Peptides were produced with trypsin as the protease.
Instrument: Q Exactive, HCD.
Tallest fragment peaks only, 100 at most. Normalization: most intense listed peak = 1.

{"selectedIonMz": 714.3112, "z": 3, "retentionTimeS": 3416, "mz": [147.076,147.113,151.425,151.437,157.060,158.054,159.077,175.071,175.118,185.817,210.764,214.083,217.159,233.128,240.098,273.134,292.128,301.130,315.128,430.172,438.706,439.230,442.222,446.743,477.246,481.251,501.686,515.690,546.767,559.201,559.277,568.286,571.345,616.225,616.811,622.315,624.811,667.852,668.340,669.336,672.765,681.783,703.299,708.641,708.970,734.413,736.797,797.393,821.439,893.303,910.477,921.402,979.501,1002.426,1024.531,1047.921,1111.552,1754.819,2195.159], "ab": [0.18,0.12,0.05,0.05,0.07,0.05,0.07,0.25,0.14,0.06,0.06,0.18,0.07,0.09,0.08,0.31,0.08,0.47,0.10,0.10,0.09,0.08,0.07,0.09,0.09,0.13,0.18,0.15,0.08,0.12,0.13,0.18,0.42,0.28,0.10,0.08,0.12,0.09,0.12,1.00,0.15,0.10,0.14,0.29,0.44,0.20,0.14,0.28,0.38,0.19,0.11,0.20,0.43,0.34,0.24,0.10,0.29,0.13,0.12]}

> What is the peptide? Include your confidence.
HYEC(cam)STDHSNLQPYFSR
Estimated probability: 99%

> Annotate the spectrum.
mz,ion
669.34,y5
301.13,b2
708.97,parent-NH3 3+ isotope
1002.43,y16 2+
273.13,a2
708.64,parent-NH3 3+
1111.55,y9
616.23,b10 2+
797.39,y6
1024.53,y8
893.30,b7
672.77,b11 2+
515.69,b8 2+
175.12,y1
736.80,b12 2+
624.81,y10 2+
559.20,b9 2+
910.48,y7
430.17,b3

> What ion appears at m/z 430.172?
m/z: 430.172 | Ion: b3 | Description: the first 3 residues (HYE), charge 1+

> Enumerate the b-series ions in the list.
b2, b3, b7, b8, b9, b10, b11 and b12.

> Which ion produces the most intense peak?
m/z 669.336 is identified as y5, representing the last 5 residues (PYFSR), charge 1+.